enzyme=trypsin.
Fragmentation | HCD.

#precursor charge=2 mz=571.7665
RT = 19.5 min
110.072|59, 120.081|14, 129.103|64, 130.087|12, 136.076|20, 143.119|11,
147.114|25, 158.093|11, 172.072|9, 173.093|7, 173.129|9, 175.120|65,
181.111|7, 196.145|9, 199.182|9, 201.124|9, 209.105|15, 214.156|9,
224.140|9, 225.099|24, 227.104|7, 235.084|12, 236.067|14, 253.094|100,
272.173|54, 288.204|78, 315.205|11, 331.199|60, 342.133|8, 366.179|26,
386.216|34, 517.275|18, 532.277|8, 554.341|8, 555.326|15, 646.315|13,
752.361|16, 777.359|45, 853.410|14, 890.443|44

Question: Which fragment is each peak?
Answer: 175.120 = y1+, 288.204 = y2+, 517.275 = y4+, 646.315 = y5+, 777.359 = y6+, 890.443 = y7+, 253.094 = b2+, 366.179 = b3+, 158.093 = y1-NH3+, 235.084 = b2-H2O+, 225.099 = a2+, 110.072 = Imm-H

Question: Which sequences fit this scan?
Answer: DHLMENDIR, probability 99%

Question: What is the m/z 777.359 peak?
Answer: m/z 777.359 is y6+: the last 6 residues (MENDIR), charge 1+.

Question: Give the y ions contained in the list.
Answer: y1, y2, y4, y5, y6 and y7.

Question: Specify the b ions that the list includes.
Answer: b2 and b3.